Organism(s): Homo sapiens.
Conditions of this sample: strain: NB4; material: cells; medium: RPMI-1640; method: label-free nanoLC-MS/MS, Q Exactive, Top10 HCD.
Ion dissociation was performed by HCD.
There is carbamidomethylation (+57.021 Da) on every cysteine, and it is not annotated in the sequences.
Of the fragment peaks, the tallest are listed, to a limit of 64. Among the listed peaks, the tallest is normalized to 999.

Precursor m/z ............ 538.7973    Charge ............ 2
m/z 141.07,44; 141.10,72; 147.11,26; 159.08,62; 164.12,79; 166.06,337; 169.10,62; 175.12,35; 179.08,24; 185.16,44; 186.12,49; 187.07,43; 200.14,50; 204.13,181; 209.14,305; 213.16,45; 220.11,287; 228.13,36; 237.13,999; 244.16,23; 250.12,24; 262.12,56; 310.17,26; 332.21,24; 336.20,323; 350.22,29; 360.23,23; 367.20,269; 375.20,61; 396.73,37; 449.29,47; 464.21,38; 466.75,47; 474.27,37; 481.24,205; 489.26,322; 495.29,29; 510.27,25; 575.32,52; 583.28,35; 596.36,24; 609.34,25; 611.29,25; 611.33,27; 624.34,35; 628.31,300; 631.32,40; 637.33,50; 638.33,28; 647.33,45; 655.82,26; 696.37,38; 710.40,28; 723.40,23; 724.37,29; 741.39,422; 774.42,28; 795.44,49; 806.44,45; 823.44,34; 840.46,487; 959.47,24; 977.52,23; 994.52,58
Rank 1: VHVIFNYKG
Est. probability: 99%
Error: -1.3 ppm; Backbone bonds with an ion: 7 of 8; Species: Homo sapiens; Observed mass: 1075.580 Da; Residues whose order the peaks leave open: K8-G9
What each peak is:
m/z 141.07,44 ?; 141.10,72 ?; 147.11,26 ?; 159.08,62 ?; 164.12,79 ?; 166.06,337 ?; 169.10,62 ?; 175.12,35 ?; 179.08,24 ?; 185.16,44 int VI-CO; 186.12,49 y2-H2O; 187.07,43 ?; 200.14,50 ?; 204.13,181 y2; 209.14,305 a2; 213.16,45 int VI; 220.11,287 ?; 228.13,36 ?; 237.13,999 b2; 244.16,23 ?; 250.12,24 ?; 262.12,56 int FN; 310.17,26 ?; 332.21,24 ?; 336.20,323 b3; 350.22,29 int HVI; 360.23,23 int VIF; 367.20,269 y3; 375.20,61 int IFN; 396.73,37 ?; 449.29,47 b4; 464.21,38 y4-NH3; 466.75,47 ?; 474.27,37 int VIFN; 481.24,205 y4; 489.26,322 y8++; 495.29,29 ?; 510.27,25 ?; 575.32,52 ?; 583.28,35 ?; 596.36,24 ?; 609.34,25 ?; 611.29,25 ?; 611.33,27 ?; 624.34,35 ?; 628.31,300 y5; 631.32,40 ?; 637.33,50 ?; 638.33,28 ?; 647.33,45 ?; 655.82,26 ?; 696.37,38 ?; 710.40,28 b6; 723.40,23 ?; 724.37,29 y6-NH3; 741.39,422 y6; 774.42,28 ?; 795.44,49 ?; 806.44,45 ?; 823.44,34 y7-NH3; 840.46,487 y7; 959.47,24 ?; 977.52,23 y8; 994.52,58 ?